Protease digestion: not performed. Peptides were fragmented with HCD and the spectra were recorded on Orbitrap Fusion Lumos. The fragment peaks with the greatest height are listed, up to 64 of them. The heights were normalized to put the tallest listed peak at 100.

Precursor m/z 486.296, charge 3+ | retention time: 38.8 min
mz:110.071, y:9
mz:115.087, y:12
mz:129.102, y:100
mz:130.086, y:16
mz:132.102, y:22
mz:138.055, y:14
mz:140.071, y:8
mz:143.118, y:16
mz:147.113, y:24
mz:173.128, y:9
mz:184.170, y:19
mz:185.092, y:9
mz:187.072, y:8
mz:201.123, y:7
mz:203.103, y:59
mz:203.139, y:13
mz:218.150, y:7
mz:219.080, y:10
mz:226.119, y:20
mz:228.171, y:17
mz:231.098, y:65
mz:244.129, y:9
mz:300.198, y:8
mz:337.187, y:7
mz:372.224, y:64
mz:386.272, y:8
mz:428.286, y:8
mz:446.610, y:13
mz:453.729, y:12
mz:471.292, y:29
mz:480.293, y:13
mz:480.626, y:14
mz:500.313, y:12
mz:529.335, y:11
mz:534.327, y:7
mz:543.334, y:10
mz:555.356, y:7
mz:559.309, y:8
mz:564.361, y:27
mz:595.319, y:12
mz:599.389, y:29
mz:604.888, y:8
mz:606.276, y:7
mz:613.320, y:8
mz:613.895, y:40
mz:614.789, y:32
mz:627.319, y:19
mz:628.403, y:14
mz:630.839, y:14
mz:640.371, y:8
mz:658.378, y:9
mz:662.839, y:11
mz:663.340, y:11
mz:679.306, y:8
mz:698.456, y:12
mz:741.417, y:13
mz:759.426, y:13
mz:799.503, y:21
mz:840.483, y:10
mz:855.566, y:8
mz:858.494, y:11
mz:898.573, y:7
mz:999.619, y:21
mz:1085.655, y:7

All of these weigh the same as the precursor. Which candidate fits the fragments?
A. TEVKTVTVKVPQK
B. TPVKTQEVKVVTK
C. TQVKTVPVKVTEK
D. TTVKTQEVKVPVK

TEVKTVTVKVPQK, candidate A. Ion matches (b and y): 19 for A, 1 for B, 1 for C and 2 for D.

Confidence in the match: confident, 99%
Identified fragments:
y1-H2O	129.102
y1-NH3	130.086
y1	147.113
internal TV-CO	173.128
internal TV	201.123
a2	203.103
internal PQ	226.119
internal VK	228.171
b2	231.098
y5++	300.198
y3	372.224
internal VKTV	428.286
y4	471.292
precursor-H2O+++	480.293
precursor-H2O+++ M+1	480.626
y9++	500.313
b10-H2O++	534.327
b10++	543.334
y10-H2O++	555.356
b5	559.309
y10++	564.361
y5	599.389
y11-H2O++	604.888
y11++	613.895
b6-H2O	640.371
b6	658.378
y6	698.456
b7-H2O	741.417
b7	759.426
y7	799.503
b8-H2O	840.483
b8	858.494
y8	898.573
y9	999.619
b10	1085.655